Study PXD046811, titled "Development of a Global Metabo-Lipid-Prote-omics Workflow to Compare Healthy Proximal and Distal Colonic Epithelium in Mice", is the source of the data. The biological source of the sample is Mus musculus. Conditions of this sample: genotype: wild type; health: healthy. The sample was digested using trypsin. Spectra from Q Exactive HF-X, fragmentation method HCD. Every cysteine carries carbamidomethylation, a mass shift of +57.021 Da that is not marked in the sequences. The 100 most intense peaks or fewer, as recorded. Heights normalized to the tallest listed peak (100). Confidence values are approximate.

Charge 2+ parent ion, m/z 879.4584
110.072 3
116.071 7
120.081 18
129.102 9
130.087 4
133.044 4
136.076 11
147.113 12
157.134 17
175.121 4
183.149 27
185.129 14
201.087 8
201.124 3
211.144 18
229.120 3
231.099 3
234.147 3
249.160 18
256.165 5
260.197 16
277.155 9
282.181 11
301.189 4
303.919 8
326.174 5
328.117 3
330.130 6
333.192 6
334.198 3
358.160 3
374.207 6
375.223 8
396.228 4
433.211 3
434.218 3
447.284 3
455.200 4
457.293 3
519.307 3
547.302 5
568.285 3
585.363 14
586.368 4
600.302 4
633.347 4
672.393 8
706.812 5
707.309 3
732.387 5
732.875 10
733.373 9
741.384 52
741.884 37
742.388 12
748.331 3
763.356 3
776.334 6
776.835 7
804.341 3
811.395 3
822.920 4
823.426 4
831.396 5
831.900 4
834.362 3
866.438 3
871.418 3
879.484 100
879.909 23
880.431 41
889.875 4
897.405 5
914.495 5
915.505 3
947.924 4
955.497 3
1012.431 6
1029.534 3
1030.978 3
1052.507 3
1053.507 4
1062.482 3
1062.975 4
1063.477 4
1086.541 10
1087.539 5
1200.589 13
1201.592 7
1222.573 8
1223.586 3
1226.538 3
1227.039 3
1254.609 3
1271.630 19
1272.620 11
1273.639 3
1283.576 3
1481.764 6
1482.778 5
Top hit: LYPIANGN(deam)NQSPIDIK, 90%
Modified residues: deamidation on N8
Elemental formula: C78H124N20O26
Theoretical neutral mass: 1756.8996 Da
Error: +1.5 ppm
Matched intensity: 40%
Bonds covered: 12 of 15
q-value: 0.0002
Protein: Carbonic anhydrase 1 (Ca1, P13634)
Residues: 20-35
Observed mass: 1756.902 Da
Residues whose order the peaks leave open: N6-G7, N9-Q10, P12-I13
Identified fragments: y1 (147.113), y2 (260.197), y3 (375.223), y5 (585.363), y6 (672.393), y8 (914.495), y9 (1029.534), y11 (1200.589), y12 (1271.630), y14 (1481.764), y14^2 (741.384), y15^2 (822.920), b2 (277.155), b3 (374.207), y1-H2O (129.102), y1-NH3 (130.087), y12-NH3 (1254.609), y14-H2O^2 (732.387), y14-NH3^2 (732.875), a2 (249.160), int. PIA (282.181), int. PID (326.174), int. PIAN (396.228), Imm-Y (136.076), y5 13C (586.368), y14-NH3^2 13C (733.373), y14^2 13C (741.884), y14^2 13C2 (742.388), y15^2 13C (823.426), y8 13C (915.505), y11 13C (1201.592), y14 13C (1482.778)